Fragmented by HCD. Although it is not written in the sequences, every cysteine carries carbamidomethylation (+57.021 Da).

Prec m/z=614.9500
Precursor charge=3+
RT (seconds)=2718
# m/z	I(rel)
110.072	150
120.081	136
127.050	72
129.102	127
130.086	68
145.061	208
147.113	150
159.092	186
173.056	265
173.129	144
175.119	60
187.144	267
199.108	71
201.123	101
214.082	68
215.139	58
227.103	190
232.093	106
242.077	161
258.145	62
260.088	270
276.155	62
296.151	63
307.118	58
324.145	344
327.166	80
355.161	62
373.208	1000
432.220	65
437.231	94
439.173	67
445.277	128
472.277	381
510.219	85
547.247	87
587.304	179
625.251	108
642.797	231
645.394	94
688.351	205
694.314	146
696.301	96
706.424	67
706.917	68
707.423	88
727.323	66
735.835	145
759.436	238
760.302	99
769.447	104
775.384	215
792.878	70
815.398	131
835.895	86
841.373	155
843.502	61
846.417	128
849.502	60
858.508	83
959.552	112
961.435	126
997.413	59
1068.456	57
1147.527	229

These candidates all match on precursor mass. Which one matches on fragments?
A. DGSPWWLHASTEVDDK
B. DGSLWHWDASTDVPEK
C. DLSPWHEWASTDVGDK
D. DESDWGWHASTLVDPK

Candidate B: DGSLWHWDASTDVPEK. A count of matched b and y ions gives 4 for A, 16 for B, 1 for C and 2 for D.

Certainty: confident, 99%
Labelled peaks:
m/z 110.072: immonium H
m/z 129.102: y1-H2O
m/z 130.086: y1-NH3
m/z 145.061: a2
m/z 147.113: y1
m/z 159.092: immonium W
m/z 173.056: b2
m/z 173.129: int. SL-CO
m/z 199.108: int. PE-CO
m/z 201.123: int. SL
m/z 227.103: int. PE
m/z 232.093: a3
m/z 242.077: b3-H2O
m/z 258.145: y2-H2O
m/z 260.088: b3
m/z 276.155: y2
m/z 296.151: int. WH-CO
m/z 324.145: int. WH
m/z 355.161: b4-H2O
m/z 373.208: y3
m/z 437.231: int. LWH
m/z 439.173: int. HWD
m/z 472.277: y4
m/z 587.304: y5
m/z 625.251: int. WHWD
m/z 642.797: y11++
m/z 688.351: y6
m/z 727.323: y12-NH3++
m/z 735.835: y12++
m/z 775.384: y7
m/z 835.895: y14++
m/z 846.417: y8
m/z 997.413: b8
m/z 1068.456: b9
m/z 1147.527: y10